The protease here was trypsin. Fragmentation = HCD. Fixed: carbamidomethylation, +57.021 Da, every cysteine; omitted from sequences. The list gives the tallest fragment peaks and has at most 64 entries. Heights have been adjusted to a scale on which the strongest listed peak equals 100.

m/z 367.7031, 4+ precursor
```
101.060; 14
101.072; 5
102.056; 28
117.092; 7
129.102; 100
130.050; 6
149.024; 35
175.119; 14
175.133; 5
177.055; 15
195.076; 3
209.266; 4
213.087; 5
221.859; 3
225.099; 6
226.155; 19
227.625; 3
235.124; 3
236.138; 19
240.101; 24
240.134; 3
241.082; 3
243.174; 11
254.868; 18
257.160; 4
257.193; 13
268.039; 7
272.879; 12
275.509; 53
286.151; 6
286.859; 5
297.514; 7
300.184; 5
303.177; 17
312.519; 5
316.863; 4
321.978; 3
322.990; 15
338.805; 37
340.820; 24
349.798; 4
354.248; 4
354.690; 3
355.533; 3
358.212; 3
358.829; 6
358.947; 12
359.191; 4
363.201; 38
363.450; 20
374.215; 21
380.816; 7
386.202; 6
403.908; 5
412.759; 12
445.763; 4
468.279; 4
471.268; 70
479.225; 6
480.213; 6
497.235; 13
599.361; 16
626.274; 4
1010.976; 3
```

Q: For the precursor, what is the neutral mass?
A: First m/z − 1.00728, then × 4: 1466.783 Da.

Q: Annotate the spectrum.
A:
m/z 101.072: imm Q
m/z 102.056: a1
m/z 175.119: y1
m/z 226.155: internal-PK
m/z 227.625: y4-17^2
m/z 236.138: y4^2
m/z 241.082: b2-18
m/z 257.160: internal-KQ
m/z 275.509: y7^3
m/z 286.151: y2-17
m/z 300.184: y5^2
m/z 303.177: y2
m/z 354.248: internal-PKK
m/z 359.191: a3
m/z 363.201: p-18^4
m/z 363.450: p-17^4
m/z 374.215: y3
m/z 386.202: internal-EKQ
m/z 403.908: y10^3
m/z 412.759: y7^2
m/z 468.279: y8-18^2
m/z 471.268: y4
m/z 497.235: b4-18
m/z 599.361: y5
m/z 626.274: b5-18

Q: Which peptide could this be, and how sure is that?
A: EEKQEPKKPAQR
Confidence: 99%
Runners-up: none in contention

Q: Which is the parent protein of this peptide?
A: Testis-specific H1 histone (H1-7, Q75WM6), residues 241 to 252.

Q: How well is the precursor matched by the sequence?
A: theoretical_mz=367.7033; error=-0.6 ppm.